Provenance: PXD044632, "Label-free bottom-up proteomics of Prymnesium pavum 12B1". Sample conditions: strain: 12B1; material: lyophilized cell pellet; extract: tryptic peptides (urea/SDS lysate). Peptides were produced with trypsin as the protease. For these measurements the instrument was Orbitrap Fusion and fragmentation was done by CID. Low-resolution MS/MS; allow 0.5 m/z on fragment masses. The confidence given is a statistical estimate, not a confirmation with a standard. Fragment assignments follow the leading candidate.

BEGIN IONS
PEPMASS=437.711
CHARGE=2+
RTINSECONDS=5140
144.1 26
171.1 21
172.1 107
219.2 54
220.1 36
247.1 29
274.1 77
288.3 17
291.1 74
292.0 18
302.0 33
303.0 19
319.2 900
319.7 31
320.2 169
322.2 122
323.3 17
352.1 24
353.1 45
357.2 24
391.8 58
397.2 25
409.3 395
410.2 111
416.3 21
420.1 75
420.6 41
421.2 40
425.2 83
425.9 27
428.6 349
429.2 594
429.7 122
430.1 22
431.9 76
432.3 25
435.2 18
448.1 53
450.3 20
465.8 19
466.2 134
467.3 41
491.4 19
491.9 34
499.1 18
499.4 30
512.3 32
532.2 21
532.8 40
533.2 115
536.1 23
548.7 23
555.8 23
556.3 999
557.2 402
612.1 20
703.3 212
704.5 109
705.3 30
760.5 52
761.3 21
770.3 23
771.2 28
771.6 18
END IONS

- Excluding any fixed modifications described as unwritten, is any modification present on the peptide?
  None.

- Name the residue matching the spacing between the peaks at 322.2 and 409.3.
  The interval measures 87.1 and matches serine (S), residue mass 87.0.

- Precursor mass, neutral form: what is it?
  In daltons, 873.407, from (m/z − 1.00728) × 2.

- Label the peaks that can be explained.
  556.3: y4, 319.2: b3, 429.2: prec-H2O^2, 557.2: y4 isotope, 409.3: y3, 703.3: y5, 466.2: b4, 322.2: y2, 410.2: y3 isotope, 704.5: y5 isotope, 172.1: b2, 291.1: a3, 448.1: b4-H2O, 467.3: b4 isotope, 302.0: b3-NH3, 144.1: a2, 352.1: y5^2

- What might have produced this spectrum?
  {"NGFFSFR": "high"}

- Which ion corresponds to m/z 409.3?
  m/z 409.3 corresponds to y3, i.e. the last 3 residues (SFR), charge 1+.

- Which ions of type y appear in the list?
  y2, y3, y4 and y5.